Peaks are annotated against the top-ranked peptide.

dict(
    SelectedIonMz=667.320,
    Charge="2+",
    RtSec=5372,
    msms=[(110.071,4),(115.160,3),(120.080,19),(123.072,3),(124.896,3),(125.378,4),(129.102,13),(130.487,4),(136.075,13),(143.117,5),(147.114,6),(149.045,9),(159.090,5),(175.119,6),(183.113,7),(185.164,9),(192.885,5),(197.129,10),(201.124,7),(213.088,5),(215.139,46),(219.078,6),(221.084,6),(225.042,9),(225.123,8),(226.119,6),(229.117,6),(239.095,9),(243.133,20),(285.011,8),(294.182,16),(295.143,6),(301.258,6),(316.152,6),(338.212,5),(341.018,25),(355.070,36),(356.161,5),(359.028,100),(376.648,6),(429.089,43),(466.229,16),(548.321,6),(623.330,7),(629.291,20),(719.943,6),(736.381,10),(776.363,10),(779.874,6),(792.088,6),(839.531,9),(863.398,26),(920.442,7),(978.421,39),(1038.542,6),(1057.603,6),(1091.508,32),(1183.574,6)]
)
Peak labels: y1+ 147.114, y2+ 294.182, y4+ 466.229, y5+ 629.291, y6+ 776.363, y7+ 863.398, y8+ 978.421, y9+ 1091.508, b2+ 243.133, y1-H2O+ 129.102, b2-H2O+ 225.123, b3-H2O+ 338.212, a2+ 215.139, int LDS 316.152, immonium F 120.080, immonium Y 136.075
Top hit: ELLDSFYGDFK
Probability correct: 99%
Modified residues: none | Molecular formula: C63H88N12O20 | Monoisotopic mass: 1332.6238 Da | Share of listed intensity explained: 40% | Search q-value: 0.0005 | Order not shown by the fragments: E1-L2, G8-D9

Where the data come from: For digestion, trypsin was used. Spectra were recorded on LTQ Orbitrap using HCD fragmentation.